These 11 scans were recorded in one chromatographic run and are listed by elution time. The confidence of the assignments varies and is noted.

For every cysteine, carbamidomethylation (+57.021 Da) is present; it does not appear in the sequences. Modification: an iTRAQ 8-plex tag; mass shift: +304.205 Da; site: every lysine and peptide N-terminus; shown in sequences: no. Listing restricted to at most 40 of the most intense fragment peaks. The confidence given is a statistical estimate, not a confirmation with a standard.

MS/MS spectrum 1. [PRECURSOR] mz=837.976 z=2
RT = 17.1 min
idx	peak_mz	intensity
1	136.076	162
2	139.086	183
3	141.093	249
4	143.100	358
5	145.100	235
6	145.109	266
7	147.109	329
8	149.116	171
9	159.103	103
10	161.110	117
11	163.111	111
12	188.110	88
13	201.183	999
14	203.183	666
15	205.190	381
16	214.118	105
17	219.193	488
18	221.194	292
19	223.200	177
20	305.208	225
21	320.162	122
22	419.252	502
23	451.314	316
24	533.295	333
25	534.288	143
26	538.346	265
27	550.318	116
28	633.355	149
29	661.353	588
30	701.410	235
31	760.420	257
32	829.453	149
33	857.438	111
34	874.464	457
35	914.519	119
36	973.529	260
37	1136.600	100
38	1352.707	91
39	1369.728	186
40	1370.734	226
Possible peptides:
  NNQVNVYSK as its M+1 isotope (99%)
Calculated mass: 1672.9358 Da
Protein: Uncharacterized protein (MAE_22790, B0JG96)
Species: Microcystis aeruginosa
Precursor neutral mass: 1673.937 Da (M+1 peak)
Stretches of unproven order: none
Peak annotations: 136.076 imm. Y, 305.208 whole tag, 419.252 b1, 451.314 y1, 533.295 b2, 538.346 y2, 633.355 a3, 661.353 b3, 701.410 y3, 760.420 b4, 857.438 b5-NH3, 874.464 b5, 914.519 y5, 973.529 b6, 1136.600 b7

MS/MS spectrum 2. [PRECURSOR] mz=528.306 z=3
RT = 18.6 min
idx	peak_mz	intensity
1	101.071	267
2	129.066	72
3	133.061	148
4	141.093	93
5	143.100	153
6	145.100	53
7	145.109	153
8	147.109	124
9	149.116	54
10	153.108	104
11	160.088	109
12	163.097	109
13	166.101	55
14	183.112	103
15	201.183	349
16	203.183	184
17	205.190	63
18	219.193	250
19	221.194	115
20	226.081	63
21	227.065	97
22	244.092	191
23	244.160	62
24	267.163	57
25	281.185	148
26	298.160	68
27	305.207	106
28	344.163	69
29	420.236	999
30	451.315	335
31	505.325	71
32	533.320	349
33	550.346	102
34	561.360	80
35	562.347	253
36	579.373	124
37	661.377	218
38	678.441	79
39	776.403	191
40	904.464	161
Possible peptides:
  DLQDQVQK as its M+1 isotope (99%)
Calculated mass: 1580.8983 Da
Protein: Ribosome-recycling factor (frr, B0JKT7)
Species: Microcystis aeruginosa
Precursor neutral mass: 1581.896 Da (M+1 peak)
Stretches of unproven order: none
Peak annotations: 101.071 imm. Q, 244.092 int QD, 420.236 b1, 451.315 y1, 505.325 a2, 533.320 b2, 561.360 y2-H2O, 562.347 y2-NH3, 579.373 y2, 661.377 b3, 678.441 y3, 776.403 b4, 904.464 b5

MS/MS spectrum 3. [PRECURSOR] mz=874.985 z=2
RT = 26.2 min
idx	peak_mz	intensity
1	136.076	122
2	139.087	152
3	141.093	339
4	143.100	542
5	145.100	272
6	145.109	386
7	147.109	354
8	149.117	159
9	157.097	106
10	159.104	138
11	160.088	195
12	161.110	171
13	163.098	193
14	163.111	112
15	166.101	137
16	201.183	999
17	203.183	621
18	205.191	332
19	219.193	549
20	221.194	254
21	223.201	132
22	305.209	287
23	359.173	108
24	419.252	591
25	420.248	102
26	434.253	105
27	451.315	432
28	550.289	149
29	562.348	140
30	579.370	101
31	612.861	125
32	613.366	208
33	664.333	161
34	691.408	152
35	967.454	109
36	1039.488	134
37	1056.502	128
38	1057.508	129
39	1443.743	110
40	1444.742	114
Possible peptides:
  NMNSFSAIQK as its M+1 isotope (99%)
Calculated mass: 1746.9548 Da
Protein: Aspartyl/glutamyl-tRNA(Asn/Gln) amidotransferase subunit B (gatB, B0JN51)
Species: Microcystis aeruginosa
Precursor neutral mass: 1747.955 Da (M+1 peak)
Stretches of unproven order: S4-A7
Peak annotations: 305.209 whole tag, 419.252 b1, 451.315 y1, 550.289 b2, 562.348 y2-NH3, 579.370 y2, 664.333 b3, 967.454 b6-H2O, 1056.502 b7, 1057.508 b7 13C

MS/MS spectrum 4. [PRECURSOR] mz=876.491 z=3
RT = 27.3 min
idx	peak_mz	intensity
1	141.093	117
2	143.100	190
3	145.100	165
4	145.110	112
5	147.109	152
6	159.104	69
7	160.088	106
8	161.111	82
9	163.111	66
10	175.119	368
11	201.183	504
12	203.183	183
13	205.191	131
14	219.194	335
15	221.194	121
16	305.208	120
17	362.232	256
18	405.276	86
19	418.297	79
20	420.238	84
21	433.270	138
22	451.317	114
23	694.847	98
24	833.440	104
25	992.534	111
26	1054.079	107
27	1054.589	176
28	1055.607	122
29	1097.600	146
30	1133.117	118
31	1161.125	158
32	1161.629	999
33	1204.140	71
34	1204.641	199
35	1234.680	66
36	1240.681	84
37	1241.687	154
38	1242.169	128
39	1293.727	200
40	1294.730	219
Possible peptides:
  GASGGAQVIMRPAAPGTGVIAGGAVR as its M+2 isotope (60%)
Precursor neutral mass: 2626.451 Da (M+2 peak)
Peak annotations: 175.119 y1, 362.232 b1, 405.276 a2, 433.270 b2, 833.440 b7, 1054.589 y12, 1293.727 y15, 1294.730 y15 13C

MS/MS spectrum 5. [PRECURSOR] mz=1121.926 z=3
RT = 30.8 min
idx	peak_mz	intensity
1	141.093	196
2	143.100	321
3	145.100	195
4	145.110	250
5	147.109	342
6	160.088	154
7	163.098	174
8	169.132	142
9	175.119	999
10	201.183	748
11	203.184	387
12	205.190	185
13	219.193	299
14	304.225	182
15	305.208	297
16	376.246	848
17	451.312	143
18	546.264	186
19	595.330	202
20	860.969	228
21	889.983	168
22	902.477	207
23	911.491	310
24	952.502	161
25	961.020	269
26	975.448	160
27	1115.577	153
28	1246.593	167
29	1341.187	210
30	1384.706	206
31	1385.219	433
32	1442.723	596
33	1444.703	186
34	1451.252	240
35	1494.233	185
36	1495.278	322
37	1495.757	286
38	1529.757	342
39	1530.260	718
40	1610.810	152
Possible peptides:
  ASGGSSLARPQLYQTVPVSAITQAEQQDR as its M+1 isotope (90%)
Calculated mass: 3361.7533 Da
Protein: Phycobiliprotein ApcE (apcE, B0JW16)
Species: Microcystis aeruginosa
Precursor neutral mass: 3362.756 Da (M+1 peak)
Stretches of unproven order: S2-Q14, P17-V18, S19-I21, T22-E25, Q26-D28
Peak annotations: 175.119 y1, 376.246 b1, 546.264 y4, 860.969 b14²⁺, 902.477 b15-H2O²⁺, 911.491 b15²⁺, 952.502 b16-NH3²⁺, 961.020 b16²⁺, 975.448 y8, 1115.577 p-H2O³⁺, 1246.593 y11, 1341.187 y24-H2O²⁺, 1384.706 y25-H2O²⁺, 1385.219 y25-NH3²⁺, 1442.723 y13

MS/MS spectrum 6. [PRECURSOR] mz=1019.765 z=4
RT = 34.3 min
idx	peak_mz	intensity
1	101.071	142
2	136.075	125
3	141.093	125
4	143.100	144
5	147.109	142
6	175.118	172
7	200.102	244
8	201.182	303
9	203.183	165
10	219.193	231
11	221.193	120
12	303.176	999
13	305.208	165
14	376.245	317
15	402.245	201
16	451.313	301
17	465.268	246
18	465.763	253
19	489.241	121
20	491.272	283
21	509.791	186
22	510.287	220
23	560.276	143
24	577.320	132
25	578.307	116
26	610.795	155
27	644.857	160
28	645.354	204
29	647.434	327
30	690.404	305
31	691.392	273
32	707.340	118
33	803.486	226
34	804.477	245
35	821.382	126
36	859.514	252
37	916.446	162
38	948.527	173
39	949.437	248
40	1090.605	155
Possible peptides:
  AN(deam)SLISGAAQAVYNKYPYTTQM(ox)QGANFAADQR as its M+1 isotope (80%)
Precursor neutral mass: 4075.031 Da (M+1 peak)
Peak annotations: 101.071 imm. Q, 136.075 imm. Y, 175.118 y1, 200.102 int AQ, 303.176 y2, 376.245 b1, 489.241 y4, 491.272 b2, 560.276 y5, 578.307 b3, 691.392 b4, 707.340 y6, 804.477 b5, 821.382 y7, 948.527 b7, 949.437 y9, 1090.605 b9

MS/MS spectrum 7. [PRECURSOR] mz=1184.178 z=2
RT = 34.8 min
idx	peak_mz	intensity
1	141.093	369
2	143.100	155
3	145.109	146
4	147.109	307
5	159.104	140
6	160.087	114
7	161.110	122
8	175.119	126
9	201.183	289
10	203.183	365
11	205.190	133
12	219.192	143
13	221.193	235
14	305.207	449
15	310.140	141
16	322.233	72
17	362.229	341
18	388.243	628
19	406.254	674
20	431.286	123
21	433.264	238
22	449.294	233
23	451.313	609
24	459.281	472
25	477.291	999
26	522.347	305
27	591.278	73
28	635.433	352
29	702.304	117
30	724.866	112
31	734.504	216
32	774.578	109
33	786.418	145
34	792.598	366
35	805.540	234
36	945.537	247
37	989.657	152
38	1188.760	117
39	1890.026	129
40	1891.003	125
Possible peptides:
  TAPPDTYQAQALAVLAK as its M+1 isotope (99%)
Calculated mass: 2365.3467 Da
Protein: Periplasmic binding protein (MAE_32490, B0JLP7)
Species: Microcystis aeruginosa
Precursor neutral mass: 2366.341 Da (M+1 peak)
Stretches of unproven order: P3-D5, T6-Q8, A9-Q10, A11-L12
Peak annotations: 406.254 b1, 449.294 a2, 451.313 y1, 459.281 b2-H2O, 477.291 b2, 522.347 y2, 635.433 y3, 702.304 int PPDTYQ, 734.504 y4, 786.418 b5, 805.540 y5, 945.537 y15²⁺, 989.657 y7, 1188.760 y9, 1890.026 y15

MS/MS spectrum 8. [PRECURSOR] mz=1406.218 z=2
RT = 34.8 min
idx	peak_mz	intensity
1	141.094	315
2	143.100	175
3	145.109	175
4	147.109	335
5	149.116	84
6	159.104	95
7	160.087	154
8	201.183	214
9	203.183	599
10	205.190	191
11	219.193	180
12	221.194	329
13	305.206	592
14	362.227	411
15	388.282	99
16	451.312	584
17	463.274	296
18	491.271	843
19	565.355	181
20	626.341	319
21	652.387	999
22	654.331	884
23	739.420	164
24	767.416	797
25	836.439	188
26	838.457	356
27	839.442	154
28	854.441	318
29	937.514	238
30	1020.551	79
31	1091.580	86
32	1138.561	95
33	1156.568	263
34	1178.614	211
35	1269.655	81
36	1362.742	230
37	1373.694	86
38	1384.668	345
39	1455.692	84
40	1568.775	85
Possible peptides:
  GEYLSSSQLDALSAM(ox)VADSNK as its M+1 isotope (99%)
Calculated mass: 2809.4265 Da
Protein: Phycocyanin beta subunit (cpcB1, B0JHB5)
Species: Microcystis aeruginosa
Precursor neutral mass: 2810.421 Da (M+1 peak)
Stretches of unproven order: S6-Q8, S13-M15, A17-D18
Peak annotations: 362.227 b1, 451.312 y1, 463.274 a2, 491.271 b2, 565.355 y2, 626.341 a3, 652.387 y3, 654.331 b3, 739.420 a4, 767.416 b4, 836.439 b5-H2O, 838.457 y5, 854.441 b5, 937.514 y6, 1020.551 y7-CH4SO, 1138.561 b8-H2O, 1156.568 b8, 1178.614 y9-CH4SO, 1269.655 b9, 1362.742 y11-CH4SO, 1384.668 b10, 1455.692 b11, 1568.775 b12

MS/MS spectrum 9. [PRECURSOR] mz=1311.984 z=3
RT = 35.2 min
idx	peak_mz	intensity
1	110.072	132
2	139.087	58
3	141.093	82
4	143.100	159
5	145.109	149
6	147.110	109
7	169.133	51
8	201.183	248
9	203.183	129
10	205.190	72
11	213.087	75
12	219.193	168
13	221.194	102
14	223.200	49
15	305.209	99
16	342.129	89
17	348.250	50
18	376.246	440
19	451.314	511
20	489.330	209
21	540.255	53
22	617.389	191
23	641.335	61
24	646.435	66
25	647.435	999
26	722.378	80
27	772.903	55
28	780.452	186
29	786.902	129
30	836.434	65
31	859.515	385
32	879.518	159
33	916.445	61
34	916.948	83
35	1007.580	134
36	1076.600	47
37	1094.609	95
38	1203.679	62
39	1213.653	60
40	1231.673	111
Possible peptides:
  AIQYVQSHPDEVCPAGWQEGDATMVPDPVK as its M+1 isotope (95%)
Calculated mass: 3931.9334 Da
Protein: thioredoxin-dependent peroxiredoxin (MAE_35830, B0JNH5)
Species: Microcystis aeruginosa
Precursor neutral mass: 3932.930 Da (M+1 peak)
Stretches of unproven order: P9-D10, P14-V25, P26-D27, P28-V29
Peak annotations: 110.072 imm. H, 213.087 int PD, 305.209 whole tag, 342.129 int PDE, 348.250 a1, 376.246 b1, 451.314 y1, 489.330 b2, 540.255 int PAGWQ, 617.389 b3, 647.435 y3, 722.378 b10²⁺, 772.903 y12-H2O²⁺, 780.452 b4, 786.902 b11²⁺, 836.434 b12²⁺, 859.515 y5, 879.518 b5, 916.445 b13²⁺, 916.948 b13²⁺ 13C, 1007.580 b6, 1076.600 b7-H2O, 1094.609 b7, 1203.679 a8, 1213.653 b8-H2O, 1231.673 b8

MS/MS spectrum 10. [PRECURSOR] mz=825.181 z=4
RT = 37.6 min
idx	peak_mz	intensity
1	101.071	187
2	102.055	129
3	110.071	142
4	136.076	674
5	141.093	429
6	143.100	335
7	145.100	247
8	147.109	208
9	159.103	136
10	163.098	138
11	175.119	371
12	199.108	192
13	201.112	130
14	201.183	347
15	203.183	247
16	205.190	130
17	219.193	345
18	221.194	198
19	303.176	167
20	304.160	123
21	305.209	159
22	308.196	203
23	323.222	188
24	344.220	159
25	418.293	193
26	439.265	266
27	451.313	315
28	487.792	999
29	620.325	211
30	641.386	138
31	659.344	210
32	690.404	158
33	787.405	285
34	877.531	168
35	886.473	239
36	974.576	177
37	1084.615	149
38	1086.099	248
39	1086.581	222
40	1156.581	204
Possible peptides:
  SNNYETLYILRPDLGEEVVQQQVER as its M+1 isotope (90%)
Calculated mass: 3295.6991 Da
Protein: Small ribosomal subunit protein bS6 (rpsF, B0JSQ9)
Species: Microcystis aeruginosa
Precursor neutral mass: 3296.695 Da (M+1 peak)
Stretches of unproven order: S1-N3, Y4-E17, Q21-V23
Peak annotations: 101.071 imm. Q, 102.055 imm. E, 136.076 imm. Y, 175.119 y1, 304.160 y2, 305.209 whole tag, 620.325 b3, 659.344 y5, 787.405 y6, 886.473 y7, 1156.581 b17²⁺

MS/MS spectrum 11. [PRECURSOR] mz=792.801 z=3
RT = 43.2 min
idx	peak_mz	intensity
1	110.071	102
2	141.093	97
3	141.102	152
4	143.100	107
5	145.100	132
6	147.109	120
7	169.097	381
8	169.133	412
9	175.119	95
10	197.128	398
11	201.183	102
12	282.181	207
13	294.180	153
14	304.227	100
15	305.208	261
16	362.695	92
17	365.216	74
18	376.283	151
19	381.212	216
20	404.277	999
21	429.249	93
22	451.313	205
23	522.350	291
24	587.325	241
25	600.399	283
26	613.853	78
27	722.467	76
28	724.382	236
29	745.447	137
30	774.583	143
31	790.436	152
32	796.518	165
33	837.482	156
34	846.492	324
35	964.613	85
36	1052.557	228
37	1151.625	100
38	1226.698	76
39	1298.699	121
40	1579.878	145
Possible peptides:
  VPVPVPAIFVNTLHGAGQVR as its M+1 isotope (99%)
Calculated mass: 2374.3792 Da
Protein: Putative helicase (MAE_13000, B0JT78)
Species: Microcystis aeruginosa
Precursor neutral mass: 2375.381 Da (M+1 peak)
Stretches of unproven order: P2-V3, P4-V5, P6-A7, N11-L13, G15-V19
Peak annotations: 110.071 imm. H, 141.102 int PA-CO, 169.097 int PA, 169.133 int PV-CO, 175.119 y1, 197.128 int PV, 282.181 int PAI, 294.180 int PVP, 362.695 y7²⁺, 365.216 int PVPA, 376.283 a1, 404.277 b1, 429.249 int PAIF, 587.325 y6, 600.399 b3, 724.382 y7, 790.436 y15²⁺, 796.518 b5, 964.613 b7, 1052.557 y10, 1151.625 y11, 1298.699 y12, 1579.878 y15

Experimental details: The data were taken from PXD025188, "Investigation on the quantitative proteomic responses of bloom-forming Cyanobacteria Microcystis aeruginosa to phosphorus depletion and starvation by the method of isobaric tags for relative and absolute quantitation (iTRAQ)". The specimen is from Microcystis aeruginosa. Recorded for this sample: strain: FACHB-905; material: cells; medium: BG-11 with varied phosphorus; time: 7 days; mixed conditions: phosphorus 5.4 mg/L (2 replicates), 0.054 mg/L (3 replicates), 0 mg/L (3 replicates); fraction: SCX fraction 8. Proteins were cut into peptides with trypsin. Note that the data were acquired on Q Exactive HF with HCD fragmentation.